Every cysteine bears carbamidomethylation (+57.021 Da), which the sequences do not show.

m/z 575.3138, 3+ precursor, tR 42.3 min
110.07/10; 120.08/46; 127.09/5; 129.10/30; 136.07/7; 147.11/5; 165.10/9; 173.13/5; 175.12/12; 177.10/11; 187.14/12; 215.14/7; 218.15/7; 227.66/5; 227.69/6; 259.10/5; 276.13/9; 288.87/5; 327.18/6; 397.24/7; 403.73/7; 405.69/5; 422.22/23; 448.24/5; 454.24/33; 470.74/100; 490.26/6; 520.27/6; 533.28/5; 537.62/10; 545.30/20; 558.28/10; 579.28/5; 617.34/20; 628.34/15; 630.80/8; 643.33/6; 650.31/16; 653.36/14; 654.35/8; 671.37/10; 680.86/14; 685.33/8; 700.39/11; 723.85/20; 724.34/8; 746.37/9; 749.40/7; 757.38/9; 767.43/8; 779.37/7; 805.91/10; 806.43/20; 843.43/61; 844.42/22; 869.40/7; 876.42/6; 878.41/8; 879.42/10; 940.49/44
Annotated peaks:
ion	m/z
y1 +R	175.12
y5	617.34
y6 +E	746.37
y7 +P	843.43
y7++	422.22
y8 +P	940.49
y8++	470.74
b2 +TL	215.14
b6	671.37
b6-H2O	653.36
b6-NH3	654.35
b7-NH3	767.43
a2	187.14
Assignment: TLLQQSLPPESQQVR - 0.99
Chemical formula: C74H126N22O25
Calculated mass: 1722.9264 Da
Precursor error: -4.0 ppm
Bond coverage: 7 of 14
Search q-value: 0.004
Protein: ADP-ribosylation factor-binding protein GGA1 (GGA1, Q9UJY5)
Residues whose order the peaks leave open: T1-L2, L3-S6, S11-V14

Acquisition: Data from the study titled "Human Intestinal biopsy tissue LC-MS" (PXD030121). Sample origin: Homo sapiens. Recorded for this sample: material: colon biopsy tissue; clinical group: severe ulcerative colitis; treatment: none (no infliximab history). The protease used was trypsin. The instrument was Orbitrap Exploris 480, and the fragmentation method was HCD.